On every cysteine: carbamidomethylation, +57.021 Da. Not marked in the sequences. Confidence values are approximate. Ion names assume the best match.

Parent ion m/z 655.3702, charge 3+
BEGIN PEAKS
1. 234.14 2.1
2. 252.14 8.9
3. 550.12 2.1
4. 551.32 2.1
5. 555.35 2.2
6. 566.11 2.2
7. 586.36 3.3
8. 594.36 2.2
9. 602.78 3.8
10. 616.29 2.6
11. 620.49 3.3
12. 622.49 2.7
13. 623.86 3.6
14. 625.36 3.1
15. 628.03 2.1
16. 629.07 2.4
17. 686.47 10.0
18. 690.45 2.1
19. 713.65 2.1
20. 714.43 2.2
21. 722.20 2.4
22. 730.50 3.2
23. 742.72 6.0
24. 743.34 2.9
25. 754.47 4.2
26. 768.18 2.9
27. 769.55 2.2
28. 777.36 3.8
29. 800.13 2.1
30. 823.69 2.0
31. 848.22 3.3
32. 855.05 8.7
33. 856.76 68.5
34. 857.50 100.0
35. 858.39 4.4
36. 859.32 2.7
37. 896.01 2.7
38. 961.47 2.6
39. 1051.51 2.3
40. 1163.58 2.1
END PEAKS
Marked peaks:
  234.14 y2-H2O
  252.14 y2
  686.47 y13^2 or b13^2
  722.20 b6
  730.50 y6
  856.76 b16^2
  1163.58 b11
Assignment: ALER(+10.01)LEGVEGVAHIIDPK(+8.01)
Conf.: 0.65

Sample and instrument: The origin of the sample is Homo sapiens. Experimental condition: strain: RPE-1; material: cell lysate; extract: GFP nanotrap immunoprecipitation; silac channels: GFP (light), GFP-SNX3 (medium), GFP-SNX12 (heavy). For digestion, trypsin was used. How were the spectra acquired? On LTQ Orbitrap Velos, using CID. Expect fragment mass errors of up to 0.5 m/z.